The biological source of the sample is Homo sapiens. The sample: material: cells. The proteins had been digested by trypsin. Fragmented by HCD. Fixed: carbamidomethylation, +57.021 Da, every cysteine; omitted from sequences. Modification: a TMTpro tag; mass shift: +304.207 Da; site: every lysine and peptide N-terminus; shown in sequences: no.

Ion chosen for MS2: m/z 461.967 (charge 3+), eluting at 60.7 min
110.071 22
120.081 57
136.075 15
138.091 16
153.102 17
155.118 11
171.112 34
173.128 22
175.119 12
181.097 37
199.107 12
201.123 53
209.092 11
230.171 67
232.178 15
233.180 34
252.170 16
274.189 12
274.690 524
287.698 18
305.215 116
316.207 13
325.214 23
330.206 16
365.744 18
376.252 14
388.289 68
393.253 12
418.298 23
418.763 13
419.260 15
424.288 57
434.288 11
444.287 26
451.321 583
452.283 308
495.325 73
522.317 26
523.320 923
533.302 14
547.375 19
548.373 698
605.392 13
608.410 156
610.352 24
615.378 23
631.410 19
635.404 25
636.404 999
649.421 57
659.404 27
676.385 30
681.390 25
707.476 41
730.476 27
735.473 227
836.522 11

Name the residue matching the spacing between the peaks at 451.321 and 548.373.
Gap 97.052: proline (P), residue mass 97.053.

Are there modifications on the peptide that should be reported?
No modification to report.

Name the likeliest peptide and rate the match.
- FALVTPK (prob. 98%)

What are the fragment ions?
451.321,y1
548.373,y2
274.690,y2^2
649.421,y3
325.214,y3^2
452.283,b1
523.320,b2
636.404,b3
735.473,b4
836.522,b5
631.410,y3-H2O
316.207,y3-H2O^2
730.476,y4-H2O
365.744,y4-H2O^2
424.288,a1
495.325,a2
608.410,a3
707.476,a4
171.112,int TP-CO
173.128,int VT-CO
181.097,int TP-H2O
199.107,int TP
201.123,int VT
120.081,Imm-F
305.215,tag ion